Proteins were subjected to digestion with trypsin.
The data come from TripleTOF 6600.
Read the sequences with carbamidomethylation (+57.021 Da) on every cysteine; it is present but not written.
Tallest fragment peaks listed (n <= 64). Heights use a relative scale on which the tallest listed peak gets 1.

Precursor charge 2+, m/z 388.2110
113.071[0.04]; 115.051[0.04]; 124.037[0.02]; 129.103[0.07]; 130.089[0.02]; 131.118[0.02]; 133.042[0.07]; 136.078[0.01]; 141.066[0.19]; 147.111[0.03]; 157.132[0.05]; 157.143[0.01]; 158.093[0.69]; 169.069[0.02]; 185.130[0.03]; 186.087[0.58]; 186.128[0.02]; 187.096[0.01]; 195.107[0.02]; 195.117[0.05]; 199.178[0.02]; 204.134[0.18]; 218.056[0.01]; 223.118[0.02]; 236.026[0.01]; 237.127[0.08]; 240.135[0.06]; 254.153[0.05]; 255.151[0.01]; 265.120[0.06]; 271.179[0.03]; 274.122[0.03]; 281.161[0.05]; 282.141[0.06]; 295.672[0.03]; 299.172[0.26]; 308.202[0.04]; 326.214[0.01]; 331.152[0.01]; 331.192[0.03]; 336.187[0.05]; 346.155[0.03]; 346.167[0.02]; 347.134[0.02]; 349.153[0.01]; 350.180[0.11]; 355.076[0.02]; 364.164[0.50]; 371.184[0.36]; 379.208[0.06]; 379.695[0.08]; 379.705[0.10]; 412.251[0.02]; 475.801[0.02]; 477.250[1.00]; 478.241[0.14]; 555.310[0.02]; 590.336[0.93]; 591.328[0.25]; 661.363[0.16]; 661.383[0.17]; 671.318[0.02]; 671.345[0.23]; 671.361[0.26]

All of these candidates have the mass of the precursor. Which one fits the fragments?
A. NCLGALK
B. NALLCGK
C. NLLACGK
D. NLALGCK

B. Tally of matched b and y ions: 3 for A, 11 for B, 6 for C and 7 for D.

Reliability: confident, 99%
Explained peaks: {"129.103": "y1-H2O", "130.089": "y1-NH3", "133.042": "imm(C(cam))", "147.111": "y1", "157.132": "internal AL-CO", "158.093": "a2", "185.130": "internal AL", "186.087": "b2", "186.128": "y2-H2O", "204.134": "y2", "218.056": "internal CG", "271.179": "a3", "274.122": "internal LC", "281.161": "b3-H2O", "282.141": "b3-NH3", "295.672": "y5^2+", "299.172": "b3", "331.192": "y6^2+", "346.155": "y3-H2O", "347.134": "y3-NH3", "364.164": "y3", "379.208": "precursor-H2O^2+", "379.695": "precursor-NH3^2+", "412.251": "b4", "477.250": "y4", "590.336": "y5", "661.363": "y6"}